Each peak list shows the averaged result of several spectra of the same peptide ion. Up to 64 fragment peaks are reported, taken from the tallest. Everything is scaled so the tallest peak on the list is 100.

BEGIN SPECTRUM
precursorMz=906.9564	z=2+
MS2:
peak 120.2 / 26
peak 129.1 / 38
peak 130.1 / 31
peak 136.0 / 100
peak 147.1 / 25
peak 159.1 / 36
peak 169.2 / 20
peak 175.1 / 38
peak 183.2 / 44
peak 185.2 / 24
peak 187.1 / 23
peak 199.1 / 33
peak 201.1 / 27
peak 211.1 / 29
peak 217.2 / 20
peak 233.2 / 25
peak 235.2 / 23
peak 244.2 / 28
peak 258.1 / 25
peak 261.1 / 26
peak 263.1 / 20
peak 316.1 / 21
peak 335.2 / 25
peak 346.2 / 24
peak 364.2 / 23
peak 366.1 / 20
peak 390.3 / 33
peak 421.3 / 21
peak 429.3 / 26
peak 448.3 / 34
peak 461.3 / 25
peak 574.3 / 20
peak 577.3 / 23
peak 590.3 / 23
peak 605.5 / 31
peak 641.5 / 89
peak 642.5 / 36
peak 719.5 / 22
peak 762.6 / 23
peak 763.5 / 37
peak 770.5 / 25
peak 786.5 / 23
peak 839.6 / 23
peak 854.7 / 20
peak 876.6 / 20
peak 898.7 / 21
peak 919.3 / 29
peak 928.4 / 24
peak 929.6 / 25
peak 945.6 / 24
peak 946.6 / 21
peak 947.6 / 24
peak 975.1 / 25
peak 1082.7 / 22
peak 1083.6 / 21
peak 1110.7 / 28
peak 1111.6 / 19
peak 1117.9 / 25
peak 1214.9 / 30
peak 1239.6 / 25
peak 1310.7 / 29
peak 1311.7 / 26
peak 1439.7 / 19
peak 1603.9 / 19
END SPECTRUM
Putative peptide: LPYEAEYAIWEISTK
Probability correct: 0.99
Alternatives: none found
PTMs: none
Molecular formula: C86H125N17O26
Calculated mass: 1811.8982 Da
Bonds covered: 12 of 14
Order not shown by the fragments: L1-P2, S13-T14
Annotation:
- y1-H2O, 129.1
- imm(Y), 136.0
- y1, 147.1
- imm(W), 159.1
- a2, 183.2
- b2, 211.1
- y3, 335.2
- a3, 346.2
- y4, 448.3
- b5, 574.3
- y5, 577.3
- y6, 763.5
- y7, 876.6
- y8-H2O, 929.6
- y8, 947.6
- y9, 1110.7
- y9 isotope, 1111.6
- y10, 1239.6
- y11, 1310.7
- y11 isotope, 1311.7
- y12, 1439.7

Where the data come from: Source species: Zea mays. Fragmentation = HCD. Fragments were measured at unit resolution, so match them within 0.5 m/z.